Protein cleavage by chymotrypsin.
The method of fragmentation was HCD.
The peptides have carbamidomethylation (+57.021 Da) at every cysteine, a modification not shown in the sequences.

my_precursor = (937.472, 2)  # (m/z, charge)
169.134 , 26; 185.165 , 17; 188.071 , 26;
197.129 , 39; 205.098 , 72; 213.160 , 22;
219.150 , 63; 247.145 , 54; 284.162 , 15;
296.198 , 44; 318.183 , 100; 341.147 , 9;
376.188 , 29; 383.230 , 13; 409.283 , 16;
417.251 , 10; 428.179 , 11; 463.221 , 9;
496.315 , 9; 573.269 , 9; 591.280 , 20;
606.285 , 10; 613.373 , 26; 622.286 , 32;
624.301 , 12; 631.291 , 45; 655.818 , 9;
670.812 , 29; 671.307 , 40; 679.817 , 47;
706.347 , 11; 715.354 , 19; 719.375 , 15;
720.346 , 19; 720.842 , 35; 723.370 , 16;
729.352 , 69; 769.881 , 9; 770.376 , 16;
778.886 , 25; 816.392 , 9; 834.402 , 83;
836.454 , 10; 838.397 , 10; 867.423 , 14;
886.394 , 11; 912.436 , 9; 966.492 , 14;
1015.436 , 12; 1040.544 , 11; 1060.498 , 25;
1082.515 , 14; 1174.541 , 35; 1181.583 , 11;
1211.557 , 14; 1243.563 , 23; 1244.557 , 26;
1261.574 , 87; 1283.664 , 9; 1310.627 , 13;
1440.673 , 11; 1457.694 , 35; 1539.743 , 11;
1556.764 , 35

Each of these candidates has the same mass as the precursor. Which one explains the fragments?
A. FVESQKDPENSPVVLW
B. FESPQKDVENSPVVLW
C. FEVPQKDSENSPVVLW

Choice A (FVESQKDPENSPVVLW). How many b and y ions match? 21 for A, 13 for B and 14 for C.

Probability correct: 99%
Matched peaks: 318.183 is y2; 1261.574 is b11; 834.402 is b7; 205.098 is y1; 729.352 is b13++; 219.150 is a2; 247.145 is b2; 679.817 is b12++; 631.291 is b11++; 296.198 is PVV internal; 671.307 is b12-NH3++; 197.129 is PV internal; 720.842 is b13-NH3++; 1174.541 is b10; 1556.764 is b14; 1457.694 is b13; 622.286 is b11-H2O++; 670.812 is b12-H2O++; 376.188 is b3; 169.134 is PV-CO internal; 613.373 is y5; 1244.557 is b11-NH3; 778.886 is b14++; 1060.498 is b9; 1243.563 is b11-H2O; 213.160 is VL internal; 591.280 is b5; 720.346 is b13-H2O++; 185.165 is VL-CO internal; 409.283 is PVVL internal; 770.376 is b14-NH3++; 284.162 is SPV internal; 719.375 is b6; 383.230 is SPVV internal; 624.301 is PENSPV internal; 1440.673 is b13-NH3; 428.179 is PENS internal; 1040.544 is y9; 1539.743 is b14-NH3; 417.251 is y3; 816.392 is b7-H2O; 341.147 is PEN internal; 1283.664 is y11; 573.269 is b5-H2O; 463.221 is b4; 769.881 is b14-H2O++